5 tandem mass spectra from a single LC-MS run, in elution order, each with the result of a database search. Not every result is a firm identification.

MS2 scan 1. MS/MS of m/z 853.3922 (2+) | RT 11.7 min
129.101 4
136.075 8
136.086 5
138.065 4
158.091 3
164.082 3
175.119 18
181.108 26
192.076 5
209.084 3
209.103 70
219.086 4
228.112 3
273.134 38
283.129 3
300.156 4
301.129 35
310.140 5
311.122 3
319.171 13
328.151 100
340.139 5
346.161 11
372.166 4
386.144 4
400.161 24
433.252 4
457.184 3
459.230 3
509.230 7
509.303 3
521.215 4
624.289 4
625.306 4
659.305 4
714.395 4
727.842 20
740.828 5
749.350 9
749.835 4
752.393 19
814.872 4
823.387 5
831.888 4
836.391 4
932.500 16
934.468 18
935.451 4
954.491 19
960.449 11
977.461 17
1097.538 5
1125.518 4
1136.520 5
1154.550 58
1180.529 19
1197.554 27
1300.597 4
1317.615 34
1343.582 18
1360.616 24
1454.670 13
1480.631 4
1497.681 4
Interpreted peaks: y1 = 175.119 | y3 = 319.171 | y9 = 977.461 | y11 = 1197.554 | y12 = 1360.616 | y13 = 1497.681 | y13^2 = 749.350 | b2 = 209.103 | b3 = 346.161 | b4 = 509.230 | y1-NH3 = 158.091 | y9-NH3 = 960.449 | y11-NH3 = 1180.529 | y12-NH3 = 1343.582 | y13-NH3 = 1480.631 | y13-NH3^2 = 740.828 | b3-H2O = 328.151 | a2 = 181.108 | internal HY-CO = 273.134 | internal HY = 301.129 | internal AHY = 372.166 | internal HYGY = 521.215 | imm. Y = 136.075
Leading candidate: HAHYGYGQSTQ[+0.9840]RGSR
Confidence in the match: 45%
Competing matches: HAHYGYGQ[+0.9840]STQRGSR 40%
These differ only in where the modification sits.
Precursor neutral mass: 1704.770 Da

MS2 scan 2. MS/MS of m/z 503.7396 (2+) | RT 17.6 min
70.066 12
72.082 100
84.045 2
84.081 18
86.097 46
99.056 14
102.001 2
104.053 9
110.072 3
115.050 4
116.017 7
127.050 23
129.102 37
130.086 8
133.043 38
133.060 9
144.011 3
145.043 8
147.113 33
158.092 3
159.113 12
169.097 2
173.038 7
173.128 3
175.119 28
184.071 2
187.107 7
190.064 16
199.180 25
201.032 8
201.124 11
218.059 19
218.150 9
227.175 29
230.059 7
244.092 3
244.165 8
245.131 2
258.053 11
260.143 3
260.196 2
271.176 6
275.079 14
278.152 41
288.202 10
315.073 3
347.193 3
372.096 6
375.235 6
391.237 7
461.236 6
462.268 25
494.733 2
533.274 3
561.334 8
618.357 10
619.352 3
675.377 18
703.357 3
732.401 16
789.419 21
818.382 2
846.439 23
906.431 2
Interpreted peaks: y1 = 175.119 | y2 = 288.202 | y3 = 375.235 | y4 = 462.268 | y5 = 561.334 | y6 = 618.357 | y7 = 675.377 | y8 = 732.401 | y9 = 789.419 | y10 = 846.439 | b2 = 218.059 | b3 = 275.079 | y1-NH3 = 158.092 | y2-NH3 = 271.176 | a1 = 133.043 | a2 = 190.064 | prec-H2O^2 = 494.733 | internal GG = 115.050 | internal VS-CO = 159.113 | internal VS-H2O = 169.097 | internal SL-CO = 173.128 | internal VS = 187.107 | internal SL = 201.124 | imm. V = 72.082 | imm. L/I = 86.097
Leading candidate: C[+57.0215]GGGGGVSSLR
Confidence in the match: 99%
Calculated monoisotopic mass: 1005.4662 Da; Bond coverage: 10 of 10; Precursor neutral mass: 1005.465 Da; Specificity: one end was not made by the enzyme; Order not shown by the fragments: none

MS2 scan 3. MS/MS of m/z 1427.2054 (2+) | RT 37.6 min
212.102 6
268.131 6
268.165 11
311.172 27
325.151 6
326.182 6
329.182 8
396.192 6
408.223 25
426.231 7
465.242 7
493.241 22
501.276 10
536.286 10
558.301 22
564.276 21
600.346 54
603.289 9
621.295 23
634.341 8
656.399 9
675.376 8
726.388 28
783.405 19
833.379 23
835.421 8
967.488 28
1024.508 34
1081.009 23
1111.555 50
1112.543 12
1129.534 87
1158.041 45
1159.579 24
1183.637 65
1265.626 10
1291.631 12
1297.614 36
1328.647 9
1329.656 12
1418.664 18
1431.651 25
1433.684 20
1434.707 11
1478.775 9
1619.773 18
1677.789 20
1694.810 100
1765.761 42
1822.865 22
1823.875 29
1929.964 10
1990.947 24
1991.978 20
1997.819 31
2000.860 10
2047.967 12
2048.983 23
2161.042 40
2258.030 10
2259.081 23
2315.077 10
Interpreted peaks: y5 = 501.276 | y6 = 558.301 | y8 = 726.388 | y9 = 783.405 | y11 = 967.488 | y12 = 1024.508 | y13 = 1111.555 | y15 = 1297.614 | y19 = 1694.810 | y21 = 1822.865 | y23 = 1990.947 | y24 = 2047.967 | y25 = 2161.042 | y25^2 = 1081.009 | y26 = 2258.030 | y26^2 = 1129.534 | y27 = 2315.077 | y27^2 = 1158.041 | y30^2 = 1291.631 | b4 = 329.182 | b5 = 426.231 | y19-NH3 = 1677.789 | b4-H2O = 311.172 | b5-H2O = 408.223 | b8-H2O = 675.376 | prec-NH3^2 = 1418.664 | internal GPI = 268.165 | internal GPP[+15.9949]G = 325.151 | internal PP[+15.9949]GPAG = 493.241 | y21 isotope = 1823.875 | y24 isotope = 2048.983
Leading candidate: GLTGPIGPP[+15.9949]GPAGAPGDKGESGPSGPAGPTGAR
Confidence in the match: 90%
Calculated monoisotopic mass: 2852.4053 Da; Bond coverage: 18 of 32; Precursor neutral mass: 2852.396 Da; Order not shown by the fragments: G1-T3, P11-A12, G13-A14, P15-K18, G19-E20, P23-S24, P26-A27, P29-R33

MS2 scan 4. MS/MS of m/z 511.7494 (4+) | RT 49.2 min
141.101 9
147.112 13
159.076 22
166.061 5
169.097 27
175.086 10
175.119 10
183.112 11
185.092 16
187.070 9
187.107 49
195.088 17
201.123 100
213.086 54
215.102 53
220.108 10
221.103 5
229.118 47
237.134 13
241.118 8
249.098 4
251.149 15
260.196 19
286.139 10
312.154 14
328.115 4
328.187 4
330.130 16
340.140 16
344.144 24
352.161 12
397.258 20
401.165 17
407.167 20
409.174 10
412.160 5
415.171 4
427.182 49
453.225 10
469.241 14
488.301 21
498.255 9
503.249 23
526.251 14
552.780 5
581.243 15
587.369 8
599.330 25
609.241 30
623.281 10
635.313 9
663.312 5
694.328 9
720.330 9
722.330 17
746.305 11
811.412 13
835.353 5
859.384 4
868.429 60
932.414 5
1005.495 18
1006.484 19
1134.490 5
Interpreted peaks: y1 = 147.112 | y2 = 260.196 | y3 = 397.258 | y4 = 599.330 | y6 = 811.412 | y7 = 868.429 | y8 = 1005.495 | y8^2 = 503.249 | y9^2 = 552.780 | b2 = 215.102 | b3 = 328.187 | a2 = 187.107 | internal PDV = 312.154 | internal DVD = 330.130 | internal DID = 344.144 | internal DVH = 352.161 | internal HGPD = 407.167 | internal PDVD = 427.182 | internal W[+15.9949]HL = 453.225 | internal PDVDV = 526.251 | internal PDVDVH = 663.312
Leading candidate: VDIDAPDVDVHGPDW[+15.9949]HLK
Confidence in the match: 70%
Precursor neutral mass: 2042.968 Da

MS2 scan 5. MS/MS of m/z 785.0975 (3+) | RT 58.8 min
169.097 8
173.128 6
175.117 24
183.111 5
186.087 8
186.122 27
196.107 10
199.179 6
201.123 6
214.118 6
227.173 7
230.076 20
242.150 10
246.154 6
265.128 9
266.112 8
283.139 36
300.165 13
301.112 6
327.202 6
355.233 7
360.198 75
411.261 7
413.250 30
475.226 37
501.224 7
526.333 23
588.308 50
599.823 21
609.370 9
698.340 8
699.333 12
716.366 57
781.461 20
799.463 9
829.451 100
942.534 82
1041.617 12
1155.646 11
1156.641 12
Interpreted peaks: y1 = 175.117 | y2 = 246.154 | y3 = 360.198 | y4 = 475.226 | y5 = 588.308 | y6 = 716.366 | y7 = 829.451 | y8 = 942.534 | y10 = 1155.646 | b2 = 300.165 | b3 = 413.250 | b4 = 526.333 | b7 = 799.463 | b11^2 = 599.823 | y6-NH3 = 699.333 | b2-NH3 = 283.139 | b5-H2O = 609.370 | b7-H2O = 781.461 | internal TV-CO = 173.128 | internal TV-H2O = 183.111 | internal NA = 186.087 | internal NV-CO = 186.122 | internal IL-CO = 199.179 | internal TV = 201.123 | internal NV = 214.118 | internal IL = 227.173 | internal DN = 230.076 | internal LQ = 242.150 | internal DNA = 301.112 | internal NVL = 327.202 | internal LLQ = 355.233 | y10 isotope = 1156.641
Leading candidate: NK[+57.0215]ILTATVDNANVLLQIDNAR
Confidence in the match: 40%
Competing matches: [+57.0215]-NKILTATVDNANVLLQIDNAR 35%
These differ only in where the modification sits.
Precursor neutral mass: 2352.271 Da

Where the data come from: In terms of species, the sample is from Homo sapiens. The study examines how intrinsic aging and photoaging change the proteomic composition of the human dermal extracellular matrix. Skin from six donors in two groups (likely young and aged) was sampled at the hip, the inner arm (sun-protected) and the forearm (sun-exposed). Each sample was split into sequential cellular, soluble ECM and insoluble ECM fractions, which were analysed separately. Conditions of this sample: material: skin, inner arm (sun-protected). The sample was digested using trypsin. Instrument = LTQ Orbitrap Velos.